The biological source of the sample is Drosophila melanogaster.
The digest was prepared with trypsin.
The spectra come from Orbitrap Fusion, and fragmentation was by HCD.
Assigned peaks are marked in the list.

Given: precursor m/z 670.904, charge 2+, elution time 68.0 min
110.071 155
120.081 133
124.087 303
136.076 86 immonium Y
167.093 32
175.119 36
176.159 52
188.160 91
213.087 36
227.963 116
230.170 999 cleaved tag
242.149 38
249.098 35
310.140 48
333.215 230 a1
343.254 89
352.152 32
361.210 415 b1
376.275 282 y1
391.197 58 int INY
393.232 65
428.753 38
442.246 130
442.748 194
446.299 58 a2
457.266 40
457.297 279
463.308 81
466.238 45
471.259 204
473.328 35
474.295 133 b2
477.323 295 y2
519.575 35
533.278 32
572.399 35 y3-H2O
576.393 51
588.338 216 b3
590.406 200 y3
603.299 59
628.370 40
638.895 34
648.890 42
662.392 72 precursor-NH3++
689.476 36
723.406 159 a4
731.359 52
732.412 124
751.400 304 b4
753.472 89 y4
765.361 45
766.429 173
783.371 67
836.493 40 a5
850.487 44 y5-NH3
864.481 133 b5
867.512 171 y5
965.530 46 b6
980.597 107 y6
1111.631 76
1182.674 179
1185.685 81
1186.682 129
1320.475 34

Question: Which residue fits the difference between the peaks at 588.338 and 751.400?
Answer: A difference of 163.062 is observed; it matches tyrosine (Y), residue mass 163.063.

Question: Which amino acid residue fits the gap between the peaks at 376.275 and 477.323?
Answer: A gap of 101.048 fits threonine (T), residue mass 101.048.

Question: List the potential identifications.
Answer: (tmt)-MINYITK(tmt)
Reliability: firm, 99%

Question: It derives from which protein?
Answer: Small ribosomal subunit protein uS7m (mRpS7, Q9VKX4), residues 72 to 78.